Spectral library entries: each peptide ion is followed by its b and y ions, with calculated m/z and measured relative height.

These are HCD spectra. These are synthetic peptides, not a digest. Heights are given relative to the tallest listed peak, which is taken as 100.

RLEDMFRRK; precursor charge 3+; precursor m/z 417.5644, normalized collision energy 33
(147.113, 21) (y1),
(270.192, 9) (b2),
(303.214, 5) (y2),
(369.216, 63) (y5(2+)),
(399.235, 20) (b3),
(426.729, 4) (y6(2+)),
(474.740, 4) (b7(2+)),
(491.250, 6) (y7(2+)),
(514.262, 100) (b4),
(547.792, 17) (y8(2+)),
(552.790, 6) (b8(2+)),
(645.302, 8) (b5),
(792.371, 2) (b6)

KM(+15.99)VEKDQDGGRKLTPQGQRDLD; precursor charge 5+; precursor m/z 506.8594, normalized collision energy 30
(134.045, 63) (y1),
(247.129, 3) (y2),
(276.138, 4) (b2),
(352.172, 4) (y6(2+)),
(374.189, 6) (b6(2+)),
(375.206, 4) (b3),
(438.218, 6) (b7(2+)),
(464.728, 14) (y8(2+)),
(495.732, 12) (b8(2+)),
(501.265, 9) (b13(3+)),
(504.249, 8) (b4),
(514.278, 14) (y14(3+)),
(518.257, 25) (y4),
(534.947, 29) (b14(3+)),
(552.620, 3) (y15(3+)),
(567.298, 21) (b15(3+)),
(571.794, 83) (y10(2+)),
(595.306, 3) (y16(3+)),
(609.984, 4) (b16(3+)),
(646.315, 17) (y5),
(676.347, 3) (y18(3+)),
(703.337, 100) (y6),
(719.361, 6) (y19(3+)),
(747.371, 3) (b6),
(762.054, 4) (b20(3+)),
(801.917, 3) (b14(2+)),
(831.396, 5) (y7)

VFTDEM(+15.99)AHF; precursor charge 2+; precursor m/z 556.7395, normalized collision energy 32
(166.086, 14) (y1),
(247.144, 31) (b2),
(303.145, 46) (y2),
(374.182, 13) (y3),
(521.218, 9) (y4),
(650.260, 16) (y5),
(765.287, 38) (y6),
(866.335, 100) (y7),
(1013.403, 24) (y8)

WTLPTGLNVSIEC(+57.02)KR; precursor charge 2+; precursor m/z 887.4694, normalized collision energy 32
(175.119, 13) (y1),
(288.134, 19) (b2),
(401.218, 2) (b3),
(463.245, 6) (y3),
(588.314, 7) (y10(2+)),
(592.287, 8) (y4),
(599.319, 8) (b5),
(638.838, 3) (y11(2+)),
(687.364, 100) (y12(2+)),
(705.371, 8) (y5),
(743.906, 30) (y13(2+)),
(792.403, 24) (y6),
(800.414, 3) (b14(2+)),
(891.472, 10) (y7),
(1005.515, 21) (y8),
(1118.599, 8) (y9),
(1175.620, 15) (y10),
(1276.668, 12) (y11),
(1373.721, 63) (y12),
(1486.805, 3) (y13)

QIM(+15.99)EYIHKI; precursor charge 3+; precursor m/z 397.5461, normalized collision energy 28
(132.102, 11) (y1),
(199.132, 10) (y3(2+)),
(242.150, 2) (b2),
(255.674, 10) (y4(2+)),
(260.197, 52) (y2),
(337.205, 13) (y5(2+)),
(389.185, 2) (b3),
(397.256, 100) (y3),
(401.727, 9) (y6(2+)),
(475.244, 34) (y7(2+)),
(510.340, 27) (y4),
(518.228, 4) (b4),
(530.268, 19) (b8(2+)),
(531.786, 3) (y8(2+)),
(673.403, 20) (y5),
(802.446, 12) (y6),
(949.481, 2) (y7)

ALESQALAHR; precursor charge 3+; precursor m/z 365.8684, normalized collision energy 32
(156.593, 3) (y2(2+)),
(175.119, 52) (y1),
(185.128, 25) (b2),
(192.111, 4) (y3(2+)),
(248.653, 4) (y4(2+)),
(284.172, 4) (y5(2+)),
(312.178, 35) (y2),
(314.171, 2) (b3),
(383.215, 100) (y3),
(391.717, 6) (y7(2+)),
(456.238, 2) (y8(2+)),
(496.299, 64) (y4),
(529.262, 2) (b5),
(567.336, 82) (y5),
(695.395, 14) (y6),
(782.427, 13) (y7),
(911.469, 2) (y8)

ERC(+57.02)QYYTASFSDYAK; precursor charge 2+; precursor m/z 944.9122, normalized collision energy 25
(147.113, 38) (y1),
(218.150, 39) (y2),
(381.213, 100) (y3),
(574.240, 6) (b4),
(583.272, 25) (y5),
(730.341, 24) (y6),
(737.304, 20) (b5),
(754.809, 14) (b12(2+)),
(817.373, 42) (y7),
(871.859, 14) (b14(2+)),
(880.391, 79) (y14(2+)),
(888.410, 8) (y8),
(900.367, 38) (b6),
(989.457, 26) (y9),
(1001.415, 12) (b7),
(1072.452, 34) (b8),
(1152.521, 9) (y10),
(1306.552, 23) (b10),
(1508.611, 49) (b12)

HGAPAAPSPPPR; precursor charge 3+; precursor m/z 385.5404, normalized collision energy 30
(175.119, 16) (y1),
(185.116, 2) (y3(2+)),
(195.088, 19) (b2),
(233.642, 55) (y4(2+)),
(266.125, 50) (b3),
(272.172, 9) (y2),
(325.685, 8) (y6(2+)),
(363.178, 4) (b4),
(369.224, 41) (y3),
(434.215, 63) (b5),
(466.277, 100) (y4),
(505.252, 70) (b6),
(553.309, 45) (y5),
(650.362, 29) (y6)

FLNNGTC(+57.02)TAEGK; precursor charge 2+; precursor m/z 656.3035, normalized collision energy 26
(147.113, 4) (y1),
(204.134, 34) (y2),
(261.160, 48) (b2),
(333.177, 15) (y3),
(375.203, 17) (b3),
(404.214, 12) (y4),
(469.206, 3) (y9(2+)),
(489.246, 8) (b4),
(505.262, 11) (y5),
(526.227, 30) (y10(2+)),
(546.267, 3) (b5),
(582.769, 16) (y11(2+)),
(665.292, 23) (y6),
(766.340, 16) (y7),
(823.361, 44) (y8),
(908.393, 1) (b8),
(937.404, 39) (y9),
(979.430, 1) (b9),
(1051.447, 100) (y10),
(1108.473, 4) (b10),
(1164.531, 4) (y11),
(1165.494, 2) (b11)

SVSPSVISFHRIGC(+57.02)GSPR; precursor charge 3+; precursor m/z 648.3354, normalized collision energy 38
(175.119, 62) (y1),
(187.108, 82) (b2),
(272.172, 14) (y2),
(274.140, 12) (b3),
(371.193, 5) (b4),
(416.225, 4) (y4),
(451.735, 4) (y8(2+)),
(520.264, 20) (y9(2+)),
(521.272, 3) (b10(2+)),
(557.293, 4) (b6),
(593.799, 21) (y10(2+)),
(633.277, 21) (y6),
(637.315, 97) (y11(2+)),
(693.857, 99) (y12(2+)),
(743.391, 43) (y13(2+)),
(746.361, 24) (y7),
(786.907, 100) (y14(2+)),
(835.433, 79) (y15(2+)),
(836.417, 46) (b16(2+)),
(878.949, 77) (y16(2+))